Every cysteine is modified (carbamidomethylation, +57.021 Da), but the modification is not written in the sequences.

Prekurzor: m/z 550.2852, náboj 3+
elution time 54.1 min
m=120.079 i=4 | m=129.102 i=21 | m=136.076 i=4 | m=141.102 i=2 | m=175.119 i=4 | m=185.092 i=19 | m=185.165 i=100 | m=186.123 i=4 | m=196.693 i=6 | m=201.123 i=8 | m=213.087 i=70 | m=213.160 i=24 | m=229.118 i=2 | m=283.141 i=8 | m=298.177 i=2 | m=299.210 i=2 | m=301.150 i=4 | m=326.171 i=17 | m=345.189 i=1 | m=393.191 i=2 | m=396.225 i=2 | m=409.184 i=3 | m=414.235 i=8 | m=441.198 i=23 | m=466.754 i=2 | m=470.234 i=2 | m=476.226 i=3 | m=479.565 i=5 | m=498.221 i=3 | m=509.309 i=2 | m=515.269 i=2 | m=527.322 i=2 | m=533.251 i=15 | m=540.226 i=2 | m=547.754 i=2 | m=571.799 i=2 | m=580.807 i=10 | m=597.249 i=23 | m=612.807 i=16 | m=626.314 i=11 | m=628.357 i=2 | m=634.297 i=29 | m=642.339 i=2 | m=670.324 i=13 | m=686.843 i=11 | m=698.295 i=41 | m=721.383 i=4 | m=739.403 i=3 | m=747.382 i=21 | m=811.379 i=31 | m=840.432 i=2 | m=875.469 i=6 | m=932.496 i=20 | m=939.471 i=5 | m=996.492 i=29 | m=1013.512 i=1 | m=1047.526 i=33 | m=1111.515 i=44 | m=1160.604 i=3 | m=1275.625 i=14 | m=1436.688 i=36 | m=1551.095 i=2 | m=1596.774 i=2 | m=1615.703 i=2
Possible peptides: {"VIPDLN[Deamidated]GKLTGM[Oxidation]SMR": "60%", "VIPDLN[Deamidated]GKLTGMSM[Oxidation]R": "35%"}
Too few site-determining ions to place the modification firmly.
Organism: Sordaria macrospora | Observed mass: 1647.834 Da
Ions assigned for the leading candidate: 175.119 y1, 185.092 int PD-CO, 185.165 a2, 186.123 int GK, 201.123 int DL-CO, 213.087 int PD, 213.160 b2, 229.118 int DL, 299.210 int GKL, 301.150 int N[Deamidated]GK, 326.171 int IPD, 393.191 y3, 414.235 int LN[Deamidated]GK, 441.198 int PDLN[Deamidated], 476.226 y4-CH4SO, 479.565 y13(3+), 498.221 int PDLN[Deamidated]G, 533.251 y5-CH4SO, 540.226 y4, 547.754 y10-NH3(2+), 580.807 y11-CH4SO(2+), 597.249 y5, 612.807 y11(2+), 626.314 int PDLN[Deamidated]GK, 634.297 y6-CH4SO, 670.324 y12(2+), 698.295 y6, 747.382 y7-CH4SO, 811.379 y7, 932.496 y9-CH4SO, 939.471 y8, 996.492 y9, 1047.526 y10-CH4SO, 1111.515 y10, 1160.604 y11-CH4SO, 1436.688 y13

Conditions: Sampled organism(s): Sordaria macrospora. Conditions of this sample: strain: R19027 (wild type); genotype: wild type; genome: PRJNA391581; material: mycelium; time: 7 days; medium: BMM liquid medium; method: trypsin digestion, pH 8. The digest was prepared with trypsin.